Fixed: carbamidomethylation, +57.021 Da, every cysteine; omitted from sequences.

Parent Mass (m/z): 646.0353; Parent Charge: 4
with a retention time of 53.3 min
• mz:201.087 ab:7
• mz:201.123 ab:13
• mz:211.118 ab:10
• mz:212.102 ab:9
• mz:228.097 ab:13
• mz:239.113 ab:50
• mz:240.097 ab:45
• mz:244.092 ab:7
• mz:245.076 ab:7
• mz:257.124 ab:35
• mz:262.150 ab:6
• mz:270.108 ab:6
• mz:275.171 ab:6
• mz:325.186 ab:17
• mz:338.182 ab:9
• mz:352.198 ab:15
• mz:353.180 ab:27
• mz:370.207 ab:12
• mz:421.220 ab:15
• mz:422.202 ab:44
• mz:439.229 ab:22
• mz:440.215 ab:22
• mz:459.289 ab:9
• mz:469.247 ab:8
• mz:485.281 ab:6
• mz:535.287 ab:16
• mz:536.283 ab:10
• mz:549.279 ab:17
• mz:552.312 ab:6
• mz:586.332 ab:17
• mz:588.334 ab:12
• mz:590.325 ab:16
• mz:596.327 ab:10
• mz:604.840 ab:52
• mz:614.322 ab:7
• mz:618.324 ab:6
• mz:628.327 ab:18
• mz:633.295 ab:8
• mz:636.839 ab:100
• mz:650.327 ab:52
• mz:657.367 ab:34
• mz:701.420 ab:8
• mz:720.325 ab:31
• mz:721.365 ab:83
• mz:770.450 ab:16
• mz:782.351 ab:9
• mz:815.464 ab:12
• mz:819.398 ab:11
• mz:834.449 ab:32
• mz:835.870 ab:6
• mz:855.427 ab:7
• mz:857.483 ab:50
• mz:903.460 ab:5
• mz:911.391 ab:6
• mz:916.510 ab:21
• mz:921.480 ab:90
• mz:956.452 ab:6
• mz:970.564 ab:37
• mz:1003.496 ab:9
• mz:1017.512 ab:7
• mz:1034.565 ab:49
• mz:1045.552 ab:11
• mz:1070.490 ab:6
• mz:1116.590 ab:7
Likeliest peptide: THVTPMDEEENEVNHVSGGQESR, probability 0.99
PTMs: none; Chemical formula: C103H161N33O43S; Mass error: -1.0 ppm; Explained intensity: 16%; Cleavages seen: 12 of 22; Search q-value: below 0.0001; Measured neutral mass: 2580.112 Da; Residues the ladder does not order: T1-H2, M6-D7, E9-V13, G18-E21, S22-R23
Peaks accounted for:
a2: 211.118
b2: 239.113
y2: 262.150
b3: 338.182
b4-H2O: 421.220
b4: 439.229
b5: 536.283
y6: 633.295
y7: 720.325
b7: 782.351
y8: 819.398
y15++: 835.870
b8: 911.391
y9: 956.452
y10: 1070.490
Probable second peptide in the scan: QQISLATQM[+15.9949]VR, 2+, precursor 645.85. Ions: b2 257.124, b3 370.207, y4 549.279, y5 650.327, y6 721.365, y7 834.449, y8 921.480, y9 1034.565

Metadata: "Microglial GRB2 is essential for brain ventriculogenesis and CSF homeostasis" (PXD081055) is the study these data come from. The biological source of the sample is Mus musculus. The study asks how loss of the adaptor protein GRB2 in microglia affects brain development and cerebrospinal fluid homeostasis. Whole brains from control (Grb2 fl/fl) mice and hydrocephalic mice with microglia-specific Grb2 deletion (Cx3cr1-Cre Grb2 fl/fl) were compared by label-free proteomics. Conditions of this sample: material: whole brain; genotype: wild type (Grb2 fl/fl control). The digest was prepared with trypsin. Spectra were recorded on Q Exactive Plus using HCD fragmentation.